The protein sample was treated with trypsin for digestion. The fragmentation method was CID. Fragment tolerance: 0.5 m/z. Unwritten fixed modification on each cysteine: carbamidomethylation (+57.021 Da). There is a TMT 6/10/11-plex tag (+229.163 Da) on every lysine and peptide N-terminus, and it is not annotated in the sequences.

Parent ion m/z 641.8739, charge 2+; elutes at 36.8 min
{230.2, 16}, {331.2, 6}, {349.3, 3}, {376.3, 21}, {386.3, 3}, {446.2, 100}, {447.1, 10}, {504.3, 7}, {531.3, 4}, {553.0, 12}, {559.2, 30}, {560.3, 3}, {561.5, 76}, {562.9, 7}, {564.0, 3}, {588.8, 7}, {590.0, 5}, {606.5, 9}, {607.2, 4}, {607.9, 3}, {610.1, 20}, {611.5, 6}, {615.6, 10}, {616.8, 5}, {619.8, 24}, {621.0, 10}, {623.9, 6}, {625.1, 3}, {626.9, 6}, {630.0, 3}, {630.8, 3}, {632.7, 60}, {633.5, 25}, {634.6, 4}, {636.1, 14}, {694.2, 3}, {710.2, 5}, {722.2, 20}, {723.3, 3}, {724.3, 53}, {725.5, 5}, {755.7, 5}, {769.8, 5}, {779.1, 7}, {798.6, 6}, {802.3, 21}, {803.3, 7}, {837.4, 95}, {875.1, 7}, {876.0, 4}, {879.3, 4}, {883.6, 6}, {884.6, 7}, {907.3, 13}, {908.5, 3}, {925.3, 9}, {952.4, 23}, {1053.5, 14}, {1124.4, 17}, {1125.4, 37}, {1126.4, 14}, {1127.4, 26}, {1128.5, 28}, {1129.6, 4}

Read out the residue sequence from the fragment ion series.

A neutral mass of 1281.733 Da follows from the precursor at m/z 641.8739 with charge 2+.

For the y series, read from the C-terminus and start from water plus a proton (19.018):
y1 376.3: +357.3 = K(+229.16)
y2 504.3: +128.0 = Q
y4 724.3: +220.0 = maybe G + Y; order not shown
y5 837.4: +113.1 = L/I
y6 952.4: +115.0 = D
Final y -> MH+: 330.3 = T with the terminal +229.16

b series, reading in from the N-terminus, initial value a proton (1.007):
b1 331.2: +330.2 = T with the terminal +229.16
b2 446.2: +115.0 = D
b3 559.2: +113.0 = L/I
b4 722.2: +163.0 = Y
b6 907.3: +185.1 = maybe A + N, or G + Q; order not shown
Beyond the last b ion, up to the whole peptide (MH+, less water): 357.4 = K(+229.16)

From b 722.2, y 504.3 and the neutral mass: 57.2 = G

Spectrum assigned to TDIYGQK (calc. 1281.733 Da). Telling L from I takes more than these masses.

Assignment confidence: 99%
Peaks accounted for:
376.3 → y1
504.3 → y2
724.3 → y4
837.4 → y5
952.4 → y6
331.2 → b1
446.2 → b2
559.2 → b3
722.2 → b4
907.3 → b6
531.3 → a3
632.7 → precursor-18(2+)
447.1 → b2 iso1
560.3 → b3 iso1
723.3 → b4 iso1
725.5 → y4 iso1